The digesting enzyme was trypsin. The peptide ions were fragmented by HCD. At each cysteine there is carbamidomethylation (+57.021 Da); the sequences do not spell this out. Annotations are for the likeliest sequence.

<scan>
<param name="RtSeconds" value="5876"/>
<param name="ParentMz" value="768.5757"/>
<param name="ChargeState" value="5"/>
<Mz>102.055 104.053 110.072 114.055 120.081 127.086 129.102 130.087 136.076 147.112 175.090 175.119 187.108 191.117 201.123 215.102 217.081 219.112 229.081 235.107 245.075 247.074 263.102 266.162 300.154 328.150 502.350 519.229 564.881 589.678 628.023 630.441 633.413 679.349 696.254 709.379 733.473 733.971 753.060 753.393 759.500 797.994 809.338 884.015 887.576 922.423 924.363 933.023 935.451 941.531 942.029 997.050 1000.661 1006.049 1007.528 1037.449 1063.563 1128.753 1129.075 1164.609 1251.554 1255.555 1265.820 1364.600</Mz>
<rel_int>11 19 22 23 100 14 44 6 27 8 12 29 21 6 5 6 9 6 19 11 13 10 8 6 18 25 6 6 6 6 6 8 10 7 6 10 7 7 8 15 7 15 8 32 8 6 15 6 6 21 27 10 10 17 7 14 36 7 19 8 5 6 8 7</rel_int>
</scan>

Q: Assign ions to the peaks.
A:
  175.119 y1 +R
  502.350 y4 +AKK
  630.441 y5 +K
  887.576 y7 +KE
  1000.661 y8 +L
  1128.753 y9 +K
  564.881 y9 2+
  1265.820 y10 +H
  633.413 y10 2+
  733.473 y12 2+ +SI
  797.994 y13 2+ +E
  884.015 y15 2+ +GD
  589.678 y15 3+
  941.531 y16 2+ +D
  628.023 y16 3+
  1006.049 y17 2+ +E
  1063.563 y18 2+ +D
  709.379 y18 3+
  1129.075 y19 2+ +M
  753.060 y19 3+
  1164.609 y20 2+ +A
  114.055 b1 +[Acetyl]-A
  229.081 b2 +D
  328.150 b3 +V
  935.451 b8
  1364.600 b13
  933.023 y16-NH3 2+
  997.050 y17-H2O 2+
  300.154 a3
  187.108 DV-CO internal
  191.117 FA-CO internal
  201.123 SI internal
  215.102 DV internal
  217.081 ES internal
  219.112 FA internal
  235.107 DF-CO internal
  245.075 ED internal
  247.074 MD internal
  263.102 DF internal
  266.162 HK internal
  102.055 Imm-E
  104.053 Imm-M
  110.072 Imm-H
  120.081 Imm-F
  733.971 y12 2+ isotope
  753.393 y19 3+ isotope
  942.029 y16 2+ isotope

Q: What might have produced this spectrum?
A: [Acetyl]-ADVLDLHEAGGEDFAMDEDGDESIHKLKEKAKKR (confident, 99%)

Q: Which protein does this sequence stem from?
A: RNA-binding protein 8A (RBM8A, Q9Y5S9), residues 2 to 35.